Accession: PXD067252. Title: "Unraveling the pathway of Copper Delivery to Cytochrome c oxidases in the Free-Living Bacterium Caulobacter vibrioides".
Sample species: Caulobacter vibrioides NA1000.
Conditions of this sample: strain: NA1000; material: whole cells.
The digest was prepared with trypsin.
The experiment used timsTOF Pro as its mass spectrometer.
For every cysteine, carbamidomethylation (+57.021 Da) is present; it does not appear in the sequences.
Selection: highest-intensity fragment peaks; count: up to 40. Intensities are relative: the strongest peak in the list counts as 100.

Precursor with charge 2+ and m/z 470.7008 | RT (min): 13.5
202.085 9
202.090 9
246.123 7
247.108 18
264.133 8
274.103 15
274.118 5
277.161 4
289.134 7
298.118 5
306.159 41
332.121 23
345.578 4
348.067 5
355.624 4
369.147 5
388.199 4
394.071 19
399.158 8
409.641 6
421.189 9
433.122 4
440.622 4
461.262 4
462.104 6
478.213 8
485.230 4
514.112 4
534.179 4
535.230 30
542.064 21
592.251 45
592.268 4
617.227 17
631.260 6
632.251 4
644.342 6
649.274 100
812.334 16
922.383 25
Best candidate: QYGGGGDMR
Estimated probability: 99%
Mods: none; Monoisotopic mass: 939.3869 Da; Cleavages seen: 7 of 8; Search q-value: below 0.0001; Species: Caulobacter vibrioides; Measured neutral mass: 939.387 Da
Fragment matches: y2 306.159 | y3 421.189 | y4 478.213 | y5 535.230 | y6 592.251 | y7 649.274 | y8 812.334 | y2-NH3 289.134 | y7-H2O 631.260 | y7-NH3 632.251 | b2-H2O 274.118 | b3-NH3 332.121 | b7-H2O 617.227 | a2 264.133